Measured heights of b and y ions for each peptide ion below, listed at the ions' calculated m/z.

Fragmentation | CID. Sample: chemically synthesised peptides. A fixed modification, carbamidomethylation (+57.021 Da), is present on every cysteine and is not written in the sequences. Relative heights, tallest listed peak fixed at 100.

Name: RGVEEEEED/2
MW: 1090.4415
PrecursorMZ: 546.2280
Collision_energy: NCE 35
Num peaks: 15
263.087 13 y2
286.145 1 b5^2
313.198 3 b3
350.667 3 b6^2
392.130 8 y3
415.188 11 b7^2
442.241 15 b4
479.709 100 b8^2
521.173 12 y4
571.283 20 b5
650.215 6 y5
700.326 29 b6
779.258 3 y6
829.369 66 b7
958.411 46 b8

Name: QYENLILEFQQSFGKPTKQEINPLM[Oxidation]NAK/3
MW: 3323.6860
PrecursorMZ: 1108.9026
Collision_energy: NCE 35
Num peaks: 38
479.228 2 y4
648.299 3 b5
651.348 2 y11^2
689.365 12 y6
750.398 24 y13^2
761.383 5 b6
803.408 8 y7
814.445 7 y14^2
842.956 12 y15^2
874.467 2 b7
916.492 17 y8
960.006 17 y17^2
961.986 3 b16^2
1003.509 5 b8
1012.510 7 b17^2
1024.036 3 y18^2
1045.535 10 y9
1076.557 20 b18^2
1088.065 71 y19^2
1150.578 3 b9
1161.599 39 y20^2
1173.593 5 y10
1205.108 3 b20^2
1226.120 51 y21^2
1261.650 7 b21^2
1278.636 3 b10
1282.662 100 y22^2
1301.688 3 y11
1318.671 5 b22^2
1339.205 61 y23^2
1395.747 5 y24^2
1402.736 2 y12
1406.695 5 b11
1452.768 17 y25^2
1499.789 8 y13
1517.289 17 y26^2
1598.821 3 y27^2
1825.912 2 b15

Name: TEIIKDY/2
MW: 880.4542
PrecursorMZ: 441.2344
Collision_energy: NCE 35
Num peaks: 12
182.081 2 y1
231.098 58 b2
293.184 2 b5^2
297.108 2 y2
326.189 3 y5^2
344.182 14 b3
425.203 12 y3
457.266 3 b4
538.287 32 y4
651.371 100 y5
700.388 3 b6
780.414 1 y6

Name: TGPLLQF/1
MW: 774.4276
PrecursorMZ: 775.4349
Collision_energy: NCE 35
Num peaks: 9
256.129 3 b3
294.145 6 y2
369.213 11 b4
407.229 8 y3
482.297 89 b5
520.313 2 y4
610.356 100 b6
617.366 39 y5
674.387 4 y6

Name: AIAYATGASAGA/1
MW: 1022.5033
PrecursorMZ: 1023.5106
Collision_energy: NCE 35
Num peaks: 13
433.204 3 y6
490.266 3 b5
534.252 21 y7
591.314 10 b6
605.289 9 y8
648.335 10 b7
719.372 66 b8
768.352 17 y9
806.404 48 b9
839.389 9 y10
877.441 100 b10
934.463 59 b11
952.473 2 y11

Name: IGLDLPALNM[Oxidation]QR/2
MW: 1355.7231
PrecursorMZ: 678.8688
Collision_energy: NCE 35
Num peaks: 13
399.224 21 b4
423.219 4 y7^2
450.213 2 y3
479.761 3 y8^2
512.308 23 b5
564.256 11 y4
593.816 3 y10^2
622.327 1 y11^2
748.377 3 y6
793.482 4 b8
845.430 100 y7
958.514 9 y8
1073.541 4 y9

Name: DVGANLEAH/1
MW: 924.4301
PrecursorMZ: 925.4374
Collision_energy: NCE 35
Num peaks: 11
343.161 5 b4
356.156 18 y3
457.204 7 b5
469.241 11 y4
570.288 23 b6
583.283 19 y5
654.321 24 y6
699.331 51 b7
711.342 68 y7
770.368 80 b8
810.410 100 y8

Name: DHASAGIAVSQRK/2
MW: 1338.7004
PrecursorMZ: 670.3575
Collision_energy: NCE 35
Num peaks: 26
253.093 14 b2
303.214 2 y2
324.130 11 b3
411.162 3 b4
431.272 2 y3
465.280 2 y9^2
482.199 4 b5
508.796 1 y10^2
518.305 14 y4
519.254 3 b11^2
539.221 6 b6
544.315 11 y11^2
597.305 12 b12^2
612.844 100 y12^2
617.373 11 y5
652.305 26 b7
688.410 19 y6
723.342 8 b8
801.494 5 y7
822.410 10 b9
858.516 22 y8
909.442 1 b10
929.553 11 y9
1016.585 23 y10
1087.622 16 y11
1193.602 2 b12

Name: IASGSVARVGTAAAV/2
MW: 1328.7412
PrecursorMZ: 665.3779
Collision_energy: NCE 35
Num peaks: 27
260.160 4 y3
331.198 3 y4
372.722 5 y8^2
432.245 5 y5
489.267 7 y6
500.283 3 b11^2
515.282 24 b6
535.801 13 b12^2
571.320 66 b13^2
573.317 10 y13^2
586.320 4 b7
588.335 18 y7
606.838 100 b14^2
608.836 2 y14^2
742.421 20 b8
744.436 13 y8
815.473 29 y9
841.489 26 b9
898.510 14 b10
914.542 7 y10
999.558 11 b11
1001.574 4 y11
1058.595 2 y12
1070.595 22 b12
1141.632 10 b13
1145.627 6 y13
1212.670 1 b14

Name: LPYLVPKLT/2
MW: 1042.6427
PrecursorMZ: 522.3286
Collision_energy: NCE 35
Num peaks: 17
211.144 10 b2
233.150 9 y2
361.245 2 y3
374.207 21 b3
406.257 9 b7^2
417.260 10 y7^2
458.297 50 y4
462.799 20 b8^2
465.787 100 y8^2
487.292 13 b4
557.366 37 y5
586.360 28 b5
670.450 21 y6
811.508 11 b7
833.513 30 y7
924.592 5 b8
930.566 3 y8

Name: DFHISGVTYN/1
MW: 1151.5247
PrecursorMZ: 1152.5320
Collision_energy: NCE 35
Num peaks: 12
400.162 22 b3
496.240 1 y4
513.246 26 b4
600.278 16 b5
640.294 5 y6
657.299 18 b6
753.378 6 y7
756.367 100 b7
857.415 34 b8
890.437 24 y8
1020.479 60 b9
1037.505 19 y9